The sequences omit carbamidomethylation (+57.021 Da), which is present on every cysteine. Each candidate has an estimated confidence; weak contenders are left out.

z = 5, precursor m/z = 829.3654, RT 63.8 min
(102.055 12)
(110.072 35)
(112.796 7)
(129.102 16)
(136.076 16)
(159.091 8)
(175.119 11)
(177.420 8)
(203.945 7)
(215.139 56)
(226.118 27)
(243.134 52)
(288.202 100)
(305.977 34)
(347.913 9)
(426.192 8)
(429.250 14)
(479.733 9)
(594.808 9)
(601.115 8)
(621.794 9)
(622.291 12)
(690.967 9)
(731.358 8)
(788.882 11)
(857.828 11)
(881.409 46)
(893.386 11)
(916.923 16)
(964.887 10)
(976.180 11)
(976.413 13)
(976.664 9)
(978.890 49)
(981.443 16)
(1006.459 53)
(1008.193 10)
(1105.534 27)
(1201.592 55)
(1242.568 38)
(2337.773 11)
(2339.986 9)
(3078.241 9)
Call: IECDDKGDGSCDVRYWPQEAGEYAVHVLCNSEDIR
Estimated probability: 90%
Intensity explained: 66%; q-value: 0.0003; Source protein: Filamin-A (FLNA, P21333); Protein positions: 621-655; Neutral mass: 4141.791 Da; Order taken from the database: I1-E2, C3-W16, P17-Q18, G21-V25, C29-D33
Labelled peaks: [(288.202, "y2"), (215.139, "a2"), (1006.459, "y8"), (243.134, "b2"), (978.890, "b16++"), (881.409, "y15++"), (1242.568, "y10"), (110.072, "imm H"), (226.118, "int(PQ)"), (1105.534, "y9"), (916.923, "y16++"), (981.443, "y17++"), (136.076, "imm Y"), (102.055, "imm E"), (622.291, "y10++ 13C"), (175.119, "y1"), (893.386, "y7"), (621.794, "y10++"), (159.091, "imm W")]

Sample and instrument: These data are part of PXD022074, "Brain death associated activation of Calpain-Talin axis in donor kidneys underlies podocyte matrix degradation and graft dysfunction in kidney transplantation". The origin of the sample is Homo sapiens. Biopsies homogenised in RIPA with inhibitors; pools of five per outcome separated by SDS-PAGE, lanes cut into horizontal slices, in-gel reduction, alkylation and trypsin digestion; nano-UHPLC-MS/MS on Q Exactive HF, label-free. Sample details: run type: fraction series; material: kidney cortex biopsy, pooled; fraction: gel slice 04. Protease for the digest: trypsin. MS used: Q Exactive HF.